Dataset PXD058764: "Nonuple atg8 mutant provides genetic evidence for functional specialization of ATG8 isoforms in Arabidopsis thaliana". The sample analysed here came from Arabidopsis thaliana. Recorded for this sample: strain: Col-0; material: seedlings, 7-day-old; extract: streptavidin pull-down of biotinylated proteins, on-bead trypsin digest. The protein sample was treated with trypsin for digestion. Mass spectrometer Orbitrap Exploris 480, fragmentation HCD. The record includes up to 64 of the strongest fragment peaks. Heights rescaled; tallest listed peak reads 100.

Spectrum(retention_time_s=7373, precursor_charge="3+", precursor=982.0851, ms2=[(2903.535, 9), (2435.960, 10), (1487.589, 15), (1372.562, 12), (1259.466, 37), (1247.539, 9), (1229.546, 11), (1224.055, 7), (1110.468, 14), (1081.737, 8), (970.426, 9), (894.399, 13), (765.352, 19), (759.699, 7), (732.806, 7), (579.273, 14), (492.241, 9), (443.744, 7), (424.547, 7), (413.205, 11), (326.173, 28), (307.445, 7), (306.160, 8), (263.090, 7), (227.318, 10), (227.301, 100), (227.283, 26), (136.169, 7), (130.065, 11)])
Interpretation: ADTTIKDEDGNSPLDLC[Methylthio]ESEWSWMR [probable, 90%]
Modifications: methylthio (MMTS) blocking on C17
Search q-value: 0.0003
Neutral mass: 2943.233 Da
Explained peaks:
y2 306.16
y3 492.24
y4 579.27
y5 765.35
y6 894.40
y8 1110.47
y9 1259.47
y10 1372.56
y11 1487.59
b12 1247.54
b12-H2O 1229.55
int. PLD 326.17
int. SPLD 413.21